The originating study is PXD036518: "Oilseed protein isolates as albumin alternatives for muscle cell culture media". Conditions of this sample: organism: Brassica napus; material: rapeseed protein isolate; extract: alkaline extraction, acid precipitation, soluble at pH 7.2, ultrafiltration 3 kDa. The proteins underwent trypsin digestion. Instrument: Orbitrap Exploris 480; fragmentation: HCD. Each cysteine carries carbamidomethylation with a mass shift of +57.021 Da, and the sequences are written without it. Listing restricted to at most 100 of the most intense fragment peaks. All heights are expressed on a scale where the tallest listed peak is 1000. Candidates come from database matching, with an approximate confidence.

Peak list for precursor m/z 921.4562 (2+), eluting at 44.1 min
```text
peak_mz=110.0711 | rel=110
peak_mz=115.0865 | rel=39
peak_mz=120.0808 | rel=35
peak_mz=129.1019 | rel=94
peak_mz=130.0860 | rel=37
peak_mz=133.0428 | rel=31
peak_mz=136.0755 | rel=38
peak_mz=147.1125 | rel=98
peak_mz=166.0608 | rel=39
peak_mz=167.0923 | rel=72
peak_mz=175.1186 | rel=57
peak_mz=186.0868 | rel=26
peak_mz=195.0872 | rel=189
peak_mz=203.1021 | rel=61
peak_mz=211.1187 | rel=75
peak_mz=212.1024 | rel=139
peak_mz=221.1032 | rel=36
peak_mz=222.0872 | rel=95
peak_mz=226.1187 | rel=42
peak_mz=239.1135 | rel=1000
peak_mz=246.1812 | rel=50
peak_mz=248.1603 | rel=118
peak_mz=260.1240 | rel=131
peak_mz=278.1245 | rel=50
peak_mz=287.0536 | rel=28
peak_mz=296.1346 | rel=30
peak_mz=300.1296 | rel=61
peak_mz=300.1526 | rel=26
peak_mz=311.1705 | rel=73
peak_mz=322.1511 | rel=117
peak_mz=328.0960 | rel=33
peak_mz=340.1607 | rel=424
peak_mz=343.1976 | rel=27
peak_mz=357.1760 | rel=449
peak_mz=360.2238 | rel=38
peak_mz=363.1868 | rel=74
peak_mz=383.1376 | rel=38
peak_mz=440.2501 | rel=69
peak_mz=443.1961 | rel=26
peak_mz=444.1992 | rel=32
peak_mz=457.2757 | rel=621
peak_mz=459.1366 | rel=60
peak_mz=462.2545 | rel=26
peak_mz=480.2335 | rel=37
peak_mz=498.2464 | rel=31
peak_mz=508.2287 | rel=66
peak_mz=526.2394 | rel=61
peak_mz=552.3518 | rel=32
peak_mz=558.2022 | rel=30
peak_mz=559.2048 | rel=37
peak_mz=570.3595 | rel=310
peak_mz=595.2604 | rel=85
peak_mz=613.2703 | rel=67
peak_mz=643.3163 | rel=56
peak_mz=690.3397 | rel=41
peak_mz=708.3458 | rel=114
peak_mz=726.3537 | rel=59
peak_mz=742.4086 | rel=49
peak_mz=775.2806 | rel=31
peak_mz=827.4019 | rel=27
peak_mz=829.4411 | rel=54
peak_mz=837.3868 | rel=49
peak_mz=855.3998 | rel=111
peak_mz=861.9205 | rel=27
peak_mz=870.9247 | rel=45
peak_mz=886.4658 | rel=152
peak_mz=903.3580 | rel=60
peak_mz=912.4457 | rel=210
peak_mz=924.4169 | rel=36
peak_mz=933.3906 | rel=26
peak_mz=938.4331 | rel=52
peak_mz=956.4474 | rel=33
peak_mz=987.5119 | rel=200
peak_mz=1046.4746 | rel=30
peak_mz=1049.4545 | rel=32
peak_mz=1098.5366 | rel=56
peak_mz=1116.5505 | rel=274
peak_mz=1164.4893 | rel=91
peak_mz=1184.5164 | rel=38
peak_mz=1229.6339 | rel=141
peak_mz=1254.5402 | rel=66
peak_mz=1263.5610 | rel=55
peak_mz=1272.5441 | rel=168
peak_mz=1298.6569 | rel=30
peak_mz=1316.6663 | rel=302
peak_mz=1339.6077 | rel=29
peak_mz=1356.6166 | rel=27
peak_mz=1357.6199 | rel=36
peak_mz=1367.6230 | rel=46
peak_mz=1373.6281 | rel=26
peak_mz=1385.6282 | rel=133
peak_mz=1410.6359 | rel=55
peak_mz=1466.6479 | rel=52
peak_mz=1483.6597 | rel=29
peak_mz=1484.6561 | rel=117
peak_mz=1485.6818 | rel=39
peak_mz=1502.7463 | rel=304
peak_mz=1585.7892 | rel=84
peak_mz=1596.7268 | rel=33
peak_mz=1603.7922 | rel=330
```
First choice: THTWSIETGSGDLPNVK
Conf.: 0.99
Calculated mass: 1840.8955 Da | Error: +1.3 ppm | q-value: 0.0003 | Measured neutral mass: 1840.898 Da
Ion assignments:
110.07 → H immonium
129.10 → y1-H2O+
130.09 → y1-NH3+
147.11 → y1+
211.12 → a2+
212.10 → int(PN)
221.10 → b2-H2O+
239.11 → b2+
246.18 → y2+
311.17 → int(PNV)
322.15 → b3-H2O+
340.16 → b3+
343.20 → y3-NH3+
360.22 → y3+
440.25 → y4-NH3+
457.28 → y4+
498.25 → a4+
508.23 → b4-H2O+
526.24 → b4+
570.36 → y5+
595.26 → b5-H2O+
613.27 → b5+
708.35 → b6-H2O+
726.35 → b6+
742.41 → y7+
827.40 → a7+
829.44 → y8+
837.39 → b7-H2O+
855.40 → b7+
861.92 → y16-H2O++
870.92 → y16++
886.47 → y9+
912.45 → prec-H2O++
938.43 → b8-H2O+
956.45 → b8+
987.51 → y10+
1098.54 → y11-H2O+
1116.55 → y11+
1229.63 → y12+
1254.54 → b12-H2O+
1272.54 → b12+
1298.66 → y13-H2O+
1316.67 → y13+
1367.62 → b13-H2O+
1385.63 → b13+
1502.75 → y14+
1585.79 → y15-H2O+
1596.73 → b15+
1603.79 → y15+